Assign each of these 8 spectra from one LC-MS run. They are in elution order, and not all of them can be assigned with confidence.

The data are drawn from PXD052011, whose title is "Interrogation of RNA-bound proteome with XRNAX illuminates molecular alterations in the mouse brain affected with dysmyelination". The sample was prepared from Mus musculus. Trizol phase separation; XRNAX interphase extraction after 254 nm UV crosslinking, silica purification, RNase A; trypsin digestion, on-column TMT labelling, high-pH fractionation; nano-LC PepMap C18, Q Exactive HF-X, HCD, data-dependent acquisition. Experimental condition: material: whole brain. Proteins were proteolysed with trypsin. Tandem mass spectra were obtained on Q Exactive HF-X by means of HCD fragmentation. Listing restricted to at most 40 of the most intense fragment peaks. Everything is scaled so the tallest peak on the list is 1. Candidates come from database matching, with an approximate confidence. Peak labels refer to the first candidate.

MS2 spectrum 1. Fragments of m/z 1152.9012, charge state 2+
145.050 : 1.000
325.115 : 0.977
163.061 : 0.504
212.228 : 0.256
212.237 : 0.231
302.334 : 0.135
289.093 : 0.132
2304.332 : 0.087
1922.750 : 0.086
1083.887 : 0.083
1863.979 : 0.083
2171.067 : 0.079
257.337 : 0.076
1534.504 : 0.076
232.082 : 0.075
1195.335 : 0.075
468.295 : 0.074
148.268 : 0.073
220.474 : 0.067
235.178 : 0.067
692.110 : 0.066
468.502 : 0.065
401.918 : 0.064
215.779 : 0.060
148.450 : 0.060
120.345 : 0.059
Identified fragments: no ion series assigned
Putative peptide: none found

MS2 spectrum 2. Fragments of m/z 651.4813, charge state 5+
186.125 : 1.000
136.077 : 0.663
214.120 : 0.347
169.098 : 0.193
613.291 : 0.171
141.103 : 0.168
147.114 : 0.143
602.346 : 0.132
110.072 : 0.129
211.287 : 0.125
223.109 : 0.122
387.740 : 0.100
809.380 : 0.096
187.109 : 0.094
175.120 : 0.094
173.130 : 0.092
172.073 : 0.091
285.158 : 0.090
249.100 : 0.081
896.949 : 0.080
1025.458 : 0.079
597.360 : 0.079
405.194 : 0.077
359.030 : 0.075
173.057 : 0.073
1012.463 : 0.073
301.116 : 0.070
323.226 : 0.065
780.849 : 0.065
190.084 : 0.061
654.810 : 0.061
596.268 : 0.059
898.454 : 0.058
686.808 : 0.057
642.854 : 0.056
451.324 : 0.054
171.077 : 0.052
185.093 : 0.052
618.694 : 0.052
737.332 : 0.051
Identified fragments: no ion series assigned
Putative peptide: no reliable match

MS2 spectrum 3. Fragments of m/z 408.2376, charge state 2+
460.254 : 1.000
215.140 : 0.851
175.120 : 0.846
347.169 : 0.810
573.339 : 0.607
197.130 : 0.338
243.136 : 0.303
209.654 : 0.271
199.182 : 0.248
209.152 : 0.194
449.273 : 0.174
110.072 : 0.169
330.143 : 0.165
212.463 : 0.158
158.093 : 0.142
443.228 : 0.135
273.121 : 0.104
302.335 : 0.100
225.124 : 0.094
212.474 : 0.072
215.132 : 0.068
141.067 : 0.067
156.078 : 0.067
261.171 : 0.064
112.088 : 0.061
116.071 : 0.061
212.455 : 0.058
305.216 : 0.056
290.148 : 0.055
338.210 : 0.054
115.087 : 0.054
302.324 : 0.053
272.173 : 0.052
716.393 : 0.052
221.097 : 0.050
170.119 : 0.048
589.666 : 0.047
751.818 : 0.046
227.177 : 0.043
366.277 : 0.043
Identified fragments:
112.088 → imm. R-NH3
158.093 → y1-NH3
175.120 → y1
199.182 → internal IL-CO
215.140 → a2
225.124 → b2-H2O
227.177 → internal IL
243.136 → b2
272.173 → y2
338.210 → b3-H2O
443.228 → y4-NH3
460.254 → y4
573.339 → y5
Putative peptide: (ac)-SILTSPR
P(correct): 0.55
Next best: anything else (0.45)

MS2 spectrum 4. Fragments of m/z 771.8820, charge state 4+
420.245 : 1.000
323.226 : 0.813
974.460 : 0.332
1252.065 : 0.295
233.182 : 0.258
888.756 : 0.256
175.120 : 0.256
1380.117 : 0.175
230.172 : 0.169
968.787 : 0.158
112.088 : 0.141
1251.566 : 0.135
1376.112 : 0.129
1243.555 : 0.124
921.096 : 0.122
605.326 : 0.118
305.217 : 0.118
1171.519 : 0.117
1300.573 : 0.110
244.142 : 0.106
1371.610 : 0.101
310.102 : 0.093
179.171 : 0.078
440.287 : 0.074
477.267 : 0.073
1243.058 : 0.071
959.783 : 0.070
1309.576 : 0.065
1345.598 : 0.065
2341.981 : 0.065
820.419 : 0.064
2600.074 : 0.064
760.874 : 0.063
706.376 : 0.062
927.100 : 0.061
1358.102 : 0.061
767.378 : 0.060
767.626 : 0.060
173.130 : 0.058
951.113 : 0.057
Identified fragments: no ion series assigned
Putative peptide: unidentified

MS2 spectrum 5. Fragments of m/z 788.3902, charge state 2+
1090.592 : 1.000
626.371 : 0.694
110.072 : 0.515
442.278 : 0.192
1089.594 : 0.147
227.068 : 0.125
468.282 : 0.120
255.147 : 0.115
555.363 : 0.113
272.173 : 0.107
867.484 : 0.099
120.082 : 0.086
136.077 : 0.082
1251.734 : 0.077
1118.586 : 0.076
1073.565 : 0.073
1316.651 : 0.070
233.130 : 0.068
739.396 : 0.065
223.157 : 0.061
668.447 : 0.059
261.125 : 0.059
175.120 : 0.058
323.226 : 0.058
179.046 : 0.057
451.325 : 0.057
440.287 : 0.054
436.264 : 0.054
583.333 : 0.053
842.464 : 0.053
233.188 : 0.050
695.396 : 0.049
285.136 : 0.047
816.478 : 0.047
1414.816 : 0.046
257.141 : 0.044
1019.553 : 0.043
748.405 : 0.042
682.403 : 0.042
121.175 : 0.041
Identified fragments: no ion series assigned
Putative peptide: none found

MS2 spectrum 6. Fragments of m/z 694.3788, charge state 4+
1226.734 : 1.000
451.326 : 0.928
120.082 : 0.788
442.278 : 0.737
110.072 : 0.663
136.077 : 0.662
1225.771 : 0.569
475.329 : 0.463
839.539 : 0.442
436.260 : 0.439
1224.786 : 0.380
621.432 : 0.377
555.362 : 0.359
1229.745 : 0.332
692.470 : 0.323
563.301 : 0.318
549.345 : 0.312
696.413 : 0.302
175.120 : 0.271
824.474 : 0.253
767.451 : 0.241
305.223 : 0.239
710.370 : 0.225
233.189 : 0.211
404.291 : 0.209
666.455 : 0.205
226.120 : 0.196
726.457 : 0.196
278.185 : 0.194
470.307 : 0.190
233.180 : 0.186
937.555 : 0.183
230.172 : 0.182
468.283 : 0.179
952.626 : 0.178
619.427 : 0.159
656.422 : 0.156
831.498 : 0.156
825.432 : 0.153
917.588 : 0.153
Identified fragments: no ion series assigned
Putative peptide: unknown

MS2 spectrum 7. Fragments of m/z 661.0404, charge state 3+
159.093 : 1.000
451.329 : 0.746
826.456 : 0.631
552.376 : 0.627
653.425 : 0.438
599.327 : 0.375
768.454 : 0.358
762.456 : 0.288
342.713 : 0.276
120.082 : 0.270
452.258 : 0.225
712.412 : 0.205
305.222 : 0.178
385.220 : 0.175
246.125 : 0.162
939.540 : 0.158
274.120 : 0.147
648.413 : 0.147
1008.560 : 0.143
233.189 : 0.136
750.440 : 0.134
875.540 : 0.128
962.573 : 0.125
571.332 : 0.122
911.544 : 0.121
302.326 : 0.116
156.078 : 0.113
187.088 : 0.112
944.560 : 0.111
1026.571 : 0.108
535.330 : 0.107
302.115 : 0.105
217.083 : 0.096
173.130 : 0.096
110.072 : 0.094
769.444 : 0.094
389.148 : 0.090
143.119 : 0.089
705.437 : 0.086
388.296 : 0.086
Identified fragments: no ion series assigned
Putative peptide: no peptide assigned

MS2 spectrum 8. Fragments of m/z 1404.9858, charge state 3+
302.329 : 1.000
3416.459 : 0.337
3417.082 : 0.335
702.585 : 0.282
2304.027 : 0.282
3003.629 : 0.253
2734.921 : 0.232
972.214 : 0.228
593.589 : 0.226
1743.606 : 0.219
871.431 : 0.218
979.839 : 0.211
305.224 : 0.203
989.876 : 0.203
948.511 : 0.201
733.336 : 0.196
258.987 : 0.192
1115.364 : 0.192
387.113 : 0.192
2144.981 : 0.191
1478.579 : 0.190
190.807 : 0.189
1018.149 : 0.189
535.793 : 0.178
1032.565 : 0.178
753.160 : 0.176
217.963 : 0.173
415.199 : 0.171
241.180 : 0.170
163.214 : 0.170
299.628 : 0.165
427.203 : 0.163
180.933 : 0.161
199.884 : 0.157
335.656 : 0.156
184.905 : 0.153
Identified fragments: no ion series assigned
Putative peptide: not identified